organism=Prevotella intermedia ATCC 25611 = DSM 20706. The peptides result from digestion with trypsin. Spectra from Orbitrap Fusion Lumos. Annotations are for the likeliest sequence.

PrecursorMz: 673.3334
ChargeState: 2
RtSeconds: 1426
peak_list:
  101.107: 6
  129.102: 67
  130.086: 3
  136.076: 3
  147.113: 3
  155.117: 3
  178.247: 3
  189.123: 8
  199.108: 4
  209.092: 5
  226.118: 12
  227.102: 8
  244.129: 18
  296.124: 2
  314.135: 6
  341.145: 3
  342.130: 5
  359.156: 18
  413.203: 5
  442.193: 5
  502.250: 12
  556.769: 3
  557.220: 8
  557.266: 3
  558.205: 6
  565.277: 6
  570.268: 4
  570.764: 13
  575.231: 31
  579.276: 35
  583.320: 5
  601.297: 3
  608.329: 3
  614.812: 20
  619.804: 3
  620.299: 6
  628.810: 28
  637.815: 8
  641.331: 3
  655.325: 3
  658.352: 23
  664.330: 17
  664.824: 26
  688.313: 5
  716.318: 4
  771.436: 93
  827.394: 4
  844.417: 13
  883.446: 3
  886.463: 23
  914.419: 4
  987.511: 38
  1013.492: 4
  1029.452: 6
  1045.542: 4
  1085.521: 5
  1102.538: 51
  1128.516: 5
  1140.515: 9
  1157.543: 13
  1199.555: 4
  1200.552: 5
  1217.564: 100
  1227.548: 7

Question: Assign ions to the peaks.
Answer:
189.123  y2
502.250  y5
658.352  y6
771.436  y7
886.463  y8
987.511  y9
1102.538  y10
1217.564  y11
244.129  b2
359.156  b3
575.231  b5
688.313  b6
844.417  b7
1157.543  b10
579.276  b10 2+
628.810  b11 2+
641.331  y6-NH3
1085.521  y10-NH3
1199.555  y11-H2O
226.118  b2-H2O
227.102  b2-NH3
341.145  b3-H2O
342.130  b3-NH3
442.193  b4-H2O
557.220  b5-H2O
558.205  b5-NH3
827.394  b7-NH3
1140.515  b10-NH3
570.268  b10-H2O 2+
570.764  b10-NH3 2+
619.804  b11-H2O 2+
620.299  b11-NH3 2+
101.107  a1
664.330  precursor-H2O 2+
664.824  precursor-NH3 2+
296.124  internal-PSE-H2O
314.135  internal-PSE
413.203  internal-PSEV
1200.552  y11-H2O M+1

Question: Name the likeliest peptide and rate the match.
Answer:
1. KDDTDIRPSEVA (prob. 99%)

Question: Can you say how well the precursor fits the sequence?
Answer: The calculated value is m/z 673.3333, and the resulting error is +0.1 ppm.

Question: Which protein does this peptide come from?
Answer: Organic solvent tolerance-like N-terminal domain-containing protein (CUC04_05195, A0A2G9IGD9), residues 626 to 637; it is shared, with other genes numbering 11.

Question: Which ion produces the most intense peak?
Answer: m/z 1217.564: y11, the last 11 residues (DDTDIRPSEVA), charge 1+.

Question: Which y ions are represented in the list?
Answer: y2, y5, y6, y7, y8, y9, y10 and y11.